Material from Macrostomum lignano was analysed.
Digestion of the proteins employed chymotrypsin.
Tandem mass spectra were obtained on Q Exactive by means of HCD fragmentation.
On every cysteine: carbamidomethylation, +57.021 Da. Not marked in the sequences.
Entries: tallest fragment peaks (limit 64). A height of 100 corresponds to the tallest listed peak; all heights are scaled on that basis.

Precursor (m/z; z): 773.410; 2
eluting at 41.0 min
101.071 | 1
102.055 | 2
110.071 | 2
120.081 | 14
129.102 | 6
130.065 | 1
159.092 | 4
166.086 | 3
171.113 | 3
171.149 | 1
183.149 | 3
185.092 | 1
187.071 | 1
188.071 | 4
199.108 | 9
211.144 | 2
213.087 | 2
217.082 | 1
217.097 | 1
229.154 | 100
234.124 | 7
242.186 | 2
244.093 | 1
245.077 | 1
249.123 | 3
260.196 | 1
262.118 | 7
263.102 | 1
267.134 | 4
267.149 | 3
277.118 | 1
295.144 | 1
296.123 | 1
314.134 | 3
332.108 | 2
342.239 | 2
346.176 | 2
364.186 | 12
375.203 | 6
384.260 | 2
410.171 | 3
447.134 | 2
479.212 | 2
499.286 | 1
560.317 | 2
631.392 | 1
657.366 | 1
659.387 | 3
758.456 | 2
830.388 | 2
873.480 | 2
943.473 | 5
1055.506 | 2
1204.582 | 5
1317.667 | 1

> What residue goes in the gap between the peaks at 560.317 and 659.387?
It works out to 99.070, which fits valine (V) (residue mass 99.068).

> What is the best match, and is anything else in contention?
NFIKGVVDSEDLPL (99%)

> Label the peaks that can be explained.
imm E 102.055, imm F 120.081, y2-H2O 211.144, internal SE 217.082, y2 229.154, a2 234.124, internal IK 242.186, internal ED 245.077, b2 262.118, internal DSE 332.108, y3 342.239, b3 375.203, internal KGVV 384.260, internal DSED 447.134, b5 560.317, a6 631.392, b6 659.387, b7 758.456, b8 873.480, b11 1204.582, b12 1317.667

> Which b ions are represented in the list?
b2, b3, b5, b6, b7, b8, b11 and b12.

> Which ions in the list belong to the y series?
y2 and y3.